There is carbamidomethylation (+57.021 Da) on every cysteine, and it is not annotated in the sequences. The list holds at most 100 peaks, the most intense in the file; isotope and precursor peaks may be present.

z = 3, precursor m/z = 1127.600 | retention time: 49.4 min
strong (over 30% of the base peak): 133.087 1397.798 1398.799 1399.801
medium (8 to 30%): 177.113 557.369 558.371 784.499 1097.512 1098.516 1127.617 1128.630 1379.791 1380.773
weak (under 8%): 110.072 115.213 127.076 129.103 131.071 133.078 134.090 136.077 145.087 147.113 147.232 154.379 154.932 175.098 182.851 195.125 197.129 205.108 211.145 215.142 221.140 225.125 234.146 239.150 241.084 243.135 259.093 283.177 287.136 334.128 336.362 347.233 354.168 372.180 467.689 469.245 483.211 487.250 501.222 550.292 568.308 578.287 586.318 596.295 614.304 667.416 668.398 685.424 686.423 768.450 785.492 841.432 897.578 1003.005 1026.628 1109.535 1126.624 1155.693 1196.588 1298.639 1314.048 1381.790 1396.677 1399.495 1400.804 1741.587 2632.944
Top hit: LESHQDADIEDFKAKKKELEEIVQPIISK (probable)
Theoretical neutral mass: 3379.7875 Da
From protein: Endoplasmic reticulum chaperone BiP (HSPA5, P11021)
Protein positions: 605-633
Observed mass: 3379.778 Da
Residues the ladder does not order: L1-E2, S3-K17, E18-E20, P25-I26
Peak identities:
1397.798 y12
1398.799 y12 iso1
1399.801 y12 iso2
557.369 y5
1127.617 p+++
1379.791 y12-H2O
784.499 y7
558.371 y5 iso1
1380.773 y12-NH3
668.398 y6-NH3
501.222 int(ELEE)
1400.804 y12 iso3
685.424 y6
1026.628 y9
259.093 int(EE)
372.180 int(ELE)
243.135 b2
234.146 y2
897.578 y8
686.423 y6 iso1
215.142 a2
667.416 y6-H2O
347.233 y3
211.145 int(PI)
354.168 int(ELE-H2O)
225.125 b2-H2O
241.084 int(EE-H2O)
129.103 y1-H2O
147.113 y1
110.072 Imm-H

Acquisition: Sampled organism(s): Homo sapiens. Peptide fragmentation: HCD.